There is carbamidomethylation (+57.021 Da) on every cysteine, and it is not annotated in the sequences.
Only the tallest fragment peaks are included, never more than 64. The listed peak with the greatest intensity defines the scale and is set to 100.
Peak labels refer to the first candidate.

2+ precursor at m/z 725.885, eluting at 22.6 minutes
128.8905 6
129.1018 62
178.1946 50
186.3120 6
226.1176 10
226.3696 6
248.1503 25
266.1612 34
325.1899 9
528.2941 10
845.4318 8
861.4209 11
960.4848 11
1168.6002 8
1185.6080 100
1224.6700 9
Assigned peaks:
m/z 861.4209: y7+
m/z 960.4848: y8+
m/z 1185.6080: y10+
m/z 266.1612: b2+
m/z 129.1018: y1-H2O+
m/z 1168.6002: y10-NH3+
m/z 248.1503: b2-H2O+
m/z 226.1176: internal-PQ
m/z 325.1899: internal-PQV
Putative peptide: HKPQVSQQEELK
Match probability: 0.90
Modified residues: none
Elemental formula: C62H103N19O21
Calculated monoisotopic mass: 1449.7576 Da
Matched intensity: 74%
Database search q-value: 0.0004
Organism: Homo sapiens
Observed mass: 1449.755 Da
Residues the ladder does not order: H1-K2, P3-Q4, S6-K12

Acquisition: Sample source (organism): Homo sapiens. Digestion: trypsin. Instrument = Orbitrap Fusion Lumos.